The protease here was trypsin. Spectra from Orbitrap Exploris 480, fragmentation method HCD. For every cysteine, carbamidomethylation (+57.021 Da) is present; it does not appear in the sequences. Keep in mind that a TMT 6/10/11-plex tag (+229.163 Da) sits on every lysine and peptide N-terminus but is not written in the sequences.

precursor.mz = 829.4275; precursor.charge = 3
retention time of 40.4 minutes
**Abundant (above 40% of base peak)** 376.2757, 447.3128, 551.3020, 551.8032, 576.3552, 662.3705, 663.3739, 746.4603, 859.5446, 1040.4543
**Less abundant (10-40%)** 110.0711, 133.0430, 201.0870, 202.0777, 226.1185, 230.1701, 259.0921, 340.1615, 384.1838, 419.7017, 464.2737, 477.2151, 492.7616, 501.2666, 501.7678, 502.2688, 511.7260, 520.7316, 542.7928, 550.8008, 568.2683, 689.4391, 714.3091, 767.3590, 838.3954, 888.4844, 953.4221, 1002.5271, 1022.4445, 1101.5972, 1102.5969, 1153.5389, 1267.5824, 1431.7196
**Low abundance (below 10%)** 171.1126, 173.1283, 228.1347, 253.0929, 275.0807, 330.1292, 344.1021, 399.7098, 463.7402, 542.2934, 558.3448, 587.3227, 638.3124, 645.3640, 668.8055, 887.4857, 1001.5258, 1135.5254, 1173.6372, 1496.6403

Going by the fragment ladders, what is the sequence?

For precursor m/z 829.4275 and charge 3+: neutral mass 2485.261 Da.

The y series goes from the C-terminus, and its starting value is water plus a proton (19.018):
y1 376.2757: +357.2579 = K(+229.16)
y2 447.3128: +71.0371 = A
y3 576.3552: +129.0424 = E
y4 689.4391: +113.0839 = L/I
y5 746.4603: +57.0212 = G
y6 859.5446: +113.0843 = L/I
From the last y ion to the whole peptide (MH+): 1626.72 = an unresolved gap

With a proton (1.007) as the starting point, the b ladder from the N-terminus reads:
b(n) 638.3124: +637.3051 = an unresolved gap
b(n) 767.3590: +129.0466 = E
b(n) 838.3954: +71.0364 = A
b(n) 953.4221: +115.0267 = D
b(n) 1040.4543: +87.0322 = S
b(n) 1153.5389: +113.0846 = L/I
b(n) 1267.5824: +114.0435 = N

Joining the ladders at b 1267.5824 and y 859.5446: 360.15 = an unresolved gap

Result: <gap 637.3051>EADSLN<gap 360.15>LGLEAK, incomplete where a mass is shown. L is written for L/I.

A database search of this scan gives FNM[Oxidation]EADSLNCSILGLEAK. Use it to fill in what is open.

637.3051 Da is [TMT6plex]-FNM[Oxidation], whose residues add up to 637.310.
360.15 Da is C[Carbamidomethyl]SI, whose residues add up to 360.147.
Total: 2485.260 Da calculated, 2485.261 Da from the precursor.

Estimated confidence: very high, 99%
Explained peaks: 133.0430 [imm. C(cam)], 171.1126 [LG internal], 201.0870 [EA internal], 228.1347 [LN internal], 230.1701 [intact tag], 275.0807 [NC internal], 376.2757 [y(1)], 447.3128 [y(2)], 558.3448 [y(3)-H2O], 576.3552 [y(3)], 638.3124 [b(3)], 689.4391 [y(4)], 746.4603 [y(5)], 767.3590 [b(4)], 838.3954 [b(5)], 859.5446 [y(6)], 953.4221 [b(6)], 1022.4445 [b(7)-H2O], 1040.4543 [b(7)], 1135.5254 [b(8)-H2O], 1153.5389 [b(8)], 1267.5824 [b(9)], 1496.6403 [b(11)-H2O]